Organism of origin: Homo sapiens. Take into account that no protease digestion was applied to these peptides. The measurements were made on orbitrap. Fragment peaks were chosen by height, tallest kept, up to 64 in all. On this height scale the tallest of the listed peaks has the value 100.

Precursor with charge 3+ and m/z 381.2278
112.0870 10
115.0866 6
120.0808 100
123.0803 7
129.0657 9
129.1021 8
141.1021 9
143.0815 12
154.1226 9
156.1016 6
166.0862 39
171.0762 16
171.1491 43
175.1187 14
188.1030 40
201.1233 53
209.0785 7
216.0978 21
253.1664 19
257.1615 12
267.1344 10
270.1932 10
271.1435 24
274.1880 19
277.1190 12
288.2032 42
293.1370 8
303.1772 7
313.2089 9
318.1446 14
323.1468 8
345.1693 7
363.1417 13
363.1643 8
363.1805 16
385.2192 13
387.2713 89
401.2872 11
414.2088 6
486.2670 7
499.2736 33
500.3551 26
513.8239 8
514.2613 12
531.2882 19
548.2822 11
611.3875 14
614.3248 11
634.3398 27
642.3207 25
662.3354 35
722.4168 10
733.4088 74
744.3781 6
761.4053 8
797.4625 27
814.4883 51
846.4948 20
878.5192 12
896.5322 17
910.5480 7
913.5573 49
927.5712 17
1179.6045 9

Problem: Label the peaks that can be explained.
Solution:
| m/z | ion |
|---|---|
| 274.1880 | y2 |
| 387.2713 | y3 |
| 500.3551 | y4 |
| 913.5573 | y7 |
| 513.8239 | y8²⁺ |
| 385.2192 | b3 |
| 514.2613 | b4 |
| 642.3207 | b5 |
| 257.1615 | y2-NH3 |
| 611.3875 | y5-NH3 |
| 896.5322 | y7-NH3 |
| 201.1233 | a2 |
| 486.2670 | a4 |
| 614.3248 | a5 |
| 414.2088 | internal-REQ |
| 112.0870 | imm R-NH3 |

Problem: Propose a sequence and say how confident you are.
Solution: DLREQILRV
Conf.: 0.99

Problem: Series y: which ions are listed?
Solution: y2, y3, y4, y7 and y8.